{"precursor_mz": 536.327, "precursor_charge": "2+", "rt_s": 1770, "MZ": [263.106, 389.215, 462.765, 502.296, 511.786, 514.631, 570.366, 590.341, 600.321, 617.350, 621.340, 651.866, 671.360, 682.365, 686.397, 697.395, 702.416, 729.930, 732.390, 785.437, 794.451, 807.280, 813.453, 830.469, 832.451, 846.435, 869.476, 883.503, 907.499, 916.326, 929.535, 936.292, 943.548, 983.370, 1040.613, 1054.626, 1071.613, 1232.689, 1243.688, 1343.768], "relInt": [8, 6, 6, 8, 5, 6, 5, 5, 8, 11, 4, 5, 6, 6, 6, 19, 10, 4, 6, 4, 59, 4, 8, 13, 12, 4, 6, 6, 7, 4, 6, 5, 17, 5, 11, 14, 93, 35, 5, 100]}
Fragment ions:
389.22: y3 +NQK
502.30: y4 +L
702.42: y6 +SI
830.47: y7 +Q
943.55: y8 +I
570.37: b5
813.45: y7-NH3
Candidate: KIQSILNQK
Probability correct: 90%
Modified residues: none; Elemental formula: C47H86N14O14; Calculated mass: 1070.6448 Da; Explained intensity: 12%; Bond coverage: 5 of 8; Order not fixed by the main ion series: S4-I5, N7-K9

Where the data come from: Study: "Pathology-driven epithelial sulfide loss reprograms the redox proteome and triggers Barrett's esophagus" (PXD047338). This sample is of Homo sapiens origin. Sample details: material: esophageal biopsy. The peptides result from digestion with trypsin. Instrument of acquisition: timsTOF Pro 2.